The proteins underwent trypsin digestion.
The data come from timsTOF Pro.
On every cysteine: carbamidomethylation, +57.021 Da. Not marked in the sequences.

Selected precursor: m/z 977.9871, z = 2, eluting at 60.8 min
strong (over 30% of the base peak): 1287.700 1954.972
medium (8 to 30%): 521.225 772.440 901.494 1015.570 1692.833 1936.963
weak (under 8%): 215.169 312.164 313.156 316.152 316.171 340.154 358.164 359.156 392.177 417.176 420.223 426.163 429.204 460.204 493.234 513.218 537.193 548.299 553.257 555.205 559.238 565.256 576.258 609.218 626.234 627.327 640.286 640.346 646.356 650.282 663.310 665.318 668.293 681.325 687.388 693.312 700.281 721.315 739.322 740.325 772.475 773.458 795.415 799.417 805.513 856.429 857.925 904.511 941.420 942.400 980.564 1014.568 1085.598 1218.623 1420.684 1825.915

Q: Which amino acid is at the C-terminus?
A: It is phenylalanine (F).

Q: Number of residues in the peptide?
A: Peptide length = 16 residues.

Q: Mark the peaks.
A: 772.440: y6, 901.494: y7 +E, 1014.568: y8 +L, 1085.598: y9 +A, 1287.700: y11 +AM, 799.417: y13^2 +YF, 1825.915: y15 +LD, 358.164: b3 +ELD, 521.225: b4 +Y, 668.293: b5 +F, 739.322: b6 +A, 941.420: b8 +MA, 1692.833: b14, 627.327: y5-NH3, 340.154: b3-H2O, 650.282: b5-H2O, 721.315: b6-H2O, 1954.972: parent, 316.171: int MAL, 426.163: int DYF, 513.218: int YFAM

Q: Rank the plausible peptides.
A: ELDYFAMALEKPQRPF
Certainty: 99%

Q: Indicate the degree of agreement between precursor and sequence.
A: m/z (calc) = 977.9902; error = -3.2 ppm.